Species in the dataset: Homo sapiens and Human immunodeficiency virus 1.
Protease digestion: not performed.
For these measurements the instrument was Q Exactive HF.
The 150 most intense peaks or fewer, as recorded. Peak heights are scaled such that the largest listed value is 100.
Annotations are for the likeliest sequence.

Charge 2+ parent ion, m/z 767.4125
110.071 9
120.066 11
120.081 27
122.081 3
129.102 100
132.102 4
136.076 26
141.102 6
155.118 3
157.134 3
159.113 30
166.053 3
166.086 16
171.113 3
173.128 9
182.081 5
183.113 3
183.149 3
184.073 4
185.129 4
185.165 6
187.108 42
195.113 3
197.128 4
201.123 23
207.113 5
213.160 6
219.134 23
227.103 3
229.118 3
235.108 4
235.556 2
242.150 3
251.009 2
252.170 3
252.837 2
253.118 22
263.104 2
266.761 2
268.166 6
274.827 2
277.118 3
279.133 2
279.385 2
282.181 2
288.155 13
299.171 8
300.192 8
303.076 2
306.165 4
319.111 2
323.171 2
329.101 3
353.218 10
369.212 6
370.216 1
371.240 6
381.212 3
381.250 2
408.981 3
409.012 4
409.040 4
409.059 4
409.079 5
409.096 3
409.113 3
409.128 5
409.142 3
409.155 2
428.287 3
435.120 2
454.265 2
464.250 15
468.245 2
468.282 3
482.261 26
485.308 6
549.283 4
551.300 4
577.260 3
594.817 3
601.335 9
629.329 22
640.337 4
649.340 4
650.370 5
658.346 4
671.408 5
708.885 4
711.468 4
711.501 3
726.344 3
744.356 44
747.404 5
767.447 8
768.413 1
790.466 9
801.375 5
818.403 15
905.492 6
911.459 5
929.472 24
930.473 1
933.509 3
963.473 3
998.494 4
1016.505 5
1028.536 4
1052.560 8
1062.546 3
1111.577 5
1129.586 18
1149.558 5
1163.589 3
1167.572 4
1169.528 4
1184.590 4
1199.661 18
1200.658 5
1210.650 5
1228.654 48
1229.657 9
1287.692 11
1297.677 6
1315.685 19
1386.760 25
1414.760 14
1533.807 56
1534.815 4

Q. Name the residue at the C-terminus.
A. Threonine [T].

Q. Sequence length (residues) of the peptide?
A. A total of 14 residues.

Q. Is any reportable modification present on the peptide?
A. Affirmative: cyclisation to pyroglutamate on the N-terminus.

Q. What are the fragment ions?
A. {"120.066": "y1+ +T", "219.134": "y2+ +V", "306.165": "y3+ +S", "790.466": "y8+", "905.492": "y9+ +D", "1052.560": "y10+ +F", "353.218": "b3+ +[Gln->pyro-Glu]-QLK", "482.261": "b4+ +E", "629.329": "b5+ +F", "744.356": "b6+ +D", "801.375": "b7+ +G", "929.472": "b8+ +K", "1016.505": "b9+ +S", "1129.586": "b10+ +L", "1228.654": "b11+ +V", "1315.685": "b12+ +S", "658.346": "b12++", "1414.760": "b13+ +V", "201.123": "y2-H2O+", "288.155": "y3-H2O+", "1163.589": "y11-H2O+", "207.113": "b2-H2O+", "464.250": "b4-H2O+", "726.344": "b6-H2O+", "911.459": "b8-H2O+", "998.494": "b9-H2O+", "1111.577": "b10-H2O+", "1210.650": "b11-H2O+", "1297.677": "b12-H2O+", "649.340": "b12-H2O++", "197.128": "a2+", "454.265": "a4+", "601.335": "a5+", "1200.658": "a11+", "1287.692": "a12+", "1386.760": "a13+", "1533.807": "p+", "159.113": "int VS-CO", "185.165": "int LV-CO", "187.108": "int VS", "213.160": "int LV", "235.108": "int FD-CO", "263.104": "int FD", "277.118": "int EF", "282.181": "int SLV-H2O", "300.192": "int SLV", "428.287": "int KSLV", "120.081": "Imm-F", "930.473": "b8+ isotope", "1229.657": "b11+ isotope", "1534.815": "p+ isotope"}

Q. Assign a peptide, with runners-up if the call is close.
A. [Gln->pyro-Glu]-QLKEFDGKSLVSVT
Confidence in the match: confident
Other candidates: none in contention

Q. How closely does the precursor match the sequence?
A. Using the theoretical m/z of 767.4116, one obtains an error of +1.2 ppm.

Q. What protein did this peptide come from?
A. Heat shock protein HSP 90-beta (HSP90AB1, P08238, Homo sapiens), residues 524 to 537; number of other genes with the same peptide: 2.

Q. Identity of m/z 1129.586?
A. m/z 1129.586, ion b10+, the first 10 residues (QLKEFDGKSL), charge 1+.